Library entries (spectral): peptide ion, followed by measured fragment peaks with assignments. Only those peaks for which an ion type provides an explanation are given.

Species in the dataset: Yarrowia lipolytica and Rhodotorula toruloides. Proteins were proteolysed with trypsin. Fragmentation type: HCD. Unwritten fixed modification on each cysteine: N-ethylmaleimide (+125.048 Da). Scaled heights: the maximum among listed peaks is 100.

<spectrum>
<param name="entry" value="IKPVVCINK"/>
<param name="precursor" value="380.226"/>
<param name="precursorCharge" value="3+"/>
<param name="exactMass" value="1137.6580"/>
<mz>129.102 130.086 147.113 242.186 243.145 244.129 261.156 293.139 296.197 301.652 325.223 357.214 374.240 421.280 424.291 438.307 449.246 456.191 504.782 513.294 520.349 524.253 585.271 602.295 701.363 765.429 800.430 880.456 897.481</mz>
<int>89 11 19 7 8 23 82 7 15 9 18 3 35 18 10 11 13 8 8 20 3 7 4 100 24 4 10 5 24</int>
<ion>"y1-H2O" "y1-NH3" "y1" "b2" "y2-H2O" "y2-NH3" "y2" "y4-NH3²⁺" "int. PVV" "y4²⁺" "int. KPV" "y3-NH3" "y3" "b4-NH3" "int. KPVV" "b4" "y7²⁺" "int. CIN" "y8-NH3²⁺" "y8²⁺" "b5-NH3" "int. PVVC" "y4-NH3" "y4" "y5" "b6" "y6" "y7-NH3" "y7"</ion>
</spectrum>
Estimated confidence: confident, 99%